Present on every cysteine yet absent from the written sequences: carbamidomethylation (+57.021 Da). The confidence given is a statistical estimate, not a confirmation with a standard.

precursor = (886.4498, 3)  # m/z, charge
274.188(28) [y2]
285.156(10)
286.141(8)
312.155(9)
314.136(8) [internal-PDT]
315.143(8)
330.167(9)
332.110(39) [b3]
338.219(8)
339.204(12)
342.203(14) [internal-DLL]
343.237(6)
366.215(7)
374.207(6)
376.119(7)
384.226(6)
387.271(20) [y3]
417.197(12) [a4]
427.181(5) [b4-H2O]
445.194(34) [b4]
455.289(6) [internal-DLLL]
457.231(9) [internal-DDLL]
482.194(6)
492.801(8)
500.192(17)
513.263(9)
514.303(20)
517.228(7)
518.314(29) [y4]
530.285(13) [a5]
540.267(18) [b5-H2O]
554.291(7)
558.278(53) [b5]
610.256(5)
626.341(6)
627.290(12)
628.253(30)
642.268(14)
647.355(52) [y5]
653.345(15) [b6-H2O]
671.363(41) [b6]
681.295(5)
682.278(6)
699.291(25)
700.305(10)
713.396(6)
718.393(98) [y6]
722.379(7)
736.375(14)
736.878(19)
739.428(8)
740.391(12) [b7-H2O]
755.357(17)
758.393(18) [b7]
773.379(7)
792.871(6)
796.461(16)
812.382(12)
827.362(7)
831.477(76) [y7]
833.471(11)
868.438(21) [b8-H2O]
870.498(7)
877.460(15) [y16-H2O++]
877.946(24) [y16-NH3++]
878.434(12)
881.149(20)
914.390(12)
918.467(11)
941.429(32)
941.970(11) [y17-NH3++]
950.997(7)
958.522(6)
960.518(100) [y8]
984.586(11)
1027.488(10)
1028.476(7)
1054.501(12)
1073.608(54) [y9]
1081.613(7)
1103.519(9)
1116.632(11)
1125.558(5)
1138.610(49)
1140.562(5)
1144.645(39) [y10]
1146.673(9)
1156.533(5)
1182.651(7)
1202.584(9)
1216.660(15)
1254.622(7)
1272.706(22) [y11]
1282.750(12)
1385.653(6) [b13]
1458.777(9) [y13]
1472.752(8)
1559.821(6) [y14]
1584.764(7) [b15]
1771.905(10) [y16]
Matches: {"TDDLLLSQPDTGEQALEIAEMLVR": "99%"}
Mods: none | Monoisotopic mass: 2656.3266 Da | Precursor error: +0.4 ppm | Neutral mass: 2656.328 Da | Order not fixed by the main ion series: T1-D3, P9-D10, G12-E13, V23-R24

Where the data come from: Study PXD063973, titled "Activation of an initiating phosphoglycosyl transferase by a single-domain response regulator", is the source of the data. The sample was taken from Myxococcus xanthus DK 1622. Experimental condition: strain: DK1622 background; material: cells. The proteins had been digested by trypsin. Note that the data were acquired on Orbitrap Exploris 480 with HCD fragmentation.